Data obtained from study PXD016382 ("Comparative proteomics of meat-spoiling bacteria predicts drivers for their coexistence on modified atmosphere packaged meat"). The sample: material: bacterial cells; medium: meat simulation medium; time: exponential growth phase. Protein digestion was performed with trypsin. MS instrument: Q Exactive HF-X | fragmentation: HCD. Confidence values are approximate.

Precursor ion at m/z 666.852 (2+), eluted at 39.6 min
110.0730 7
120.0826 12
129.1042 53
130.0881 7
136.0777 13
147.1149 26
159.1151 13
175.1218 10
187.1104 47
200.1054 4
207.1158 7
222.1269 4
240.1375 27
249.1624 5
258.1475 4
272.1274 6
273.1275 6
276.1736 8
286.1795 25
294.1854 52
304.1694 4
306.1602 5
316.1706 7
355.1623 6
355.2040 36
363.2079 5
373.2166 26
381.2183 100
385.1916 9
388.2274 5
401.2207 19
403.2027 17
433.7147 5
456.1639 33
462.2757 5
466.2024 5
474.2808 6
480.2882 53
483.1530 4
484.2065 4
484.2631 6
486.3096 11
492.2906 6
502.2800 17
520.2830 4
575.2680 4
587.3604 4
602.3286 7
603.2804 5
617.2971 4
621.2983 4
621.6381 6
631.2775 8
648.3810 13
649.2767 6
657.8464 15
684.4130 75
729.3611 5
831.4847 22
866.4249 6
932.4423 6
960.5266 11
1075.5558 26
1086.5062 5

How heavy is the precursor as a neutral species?
Evaluating 2 × (m/z − 1.00728) gives 1331.689 Da.

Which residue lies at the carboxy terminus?
Arginine (R)

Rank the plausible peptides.
#1 EKDEFPTPLTR (confidence 99%)

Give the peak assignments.
imm(F): 120.0826
y1: 175.1218
b2-H2O: 240.1375
b2: 258.1475
y2: 276.1736
y5^2: 294.1854
b3-H2O: 355.1623
b4-H2O: 484.2065
y4: 486.3096
y5: 587.3604
y10^2: 602.3286
b5-H2O: 631.2775
prec-H2O^2: 657.8464
y6: 684.4130
y7: 831.4847
y8: 960.5266
y9: 1075.5558